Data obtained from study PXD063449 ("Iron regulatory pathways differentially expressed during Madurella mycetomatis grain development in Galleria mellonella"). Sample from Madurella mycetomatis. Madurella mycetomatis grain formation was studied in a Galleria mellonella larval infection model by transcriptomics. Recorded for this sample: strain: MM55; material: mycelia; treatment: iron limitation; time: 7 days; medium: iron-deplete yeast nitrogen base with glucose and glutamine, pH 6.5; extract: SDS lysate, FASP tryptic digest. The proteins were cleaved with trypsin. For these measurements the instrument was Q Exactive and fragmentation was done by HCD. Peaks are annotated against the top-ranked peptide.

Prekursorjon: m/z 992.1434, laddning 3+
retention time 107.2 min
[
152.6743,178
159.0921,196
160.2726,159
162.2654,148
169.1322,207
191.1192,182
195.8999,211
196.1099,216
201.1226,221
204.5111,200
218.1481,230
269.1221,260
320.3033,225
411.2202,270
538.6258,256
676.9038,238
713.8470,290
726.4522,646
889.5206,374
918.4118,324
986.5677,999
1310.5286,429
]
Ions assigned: 726.4522 (y_7); 889.5206 (y_8); 986.5677 (y_9); 1310.5286 (b_12)
Likeliest peptide: GFGDEEPSTQFDIEAFFAPYGPVNLVK (prob. 0.60)
Neutral mass: 2973.408 Da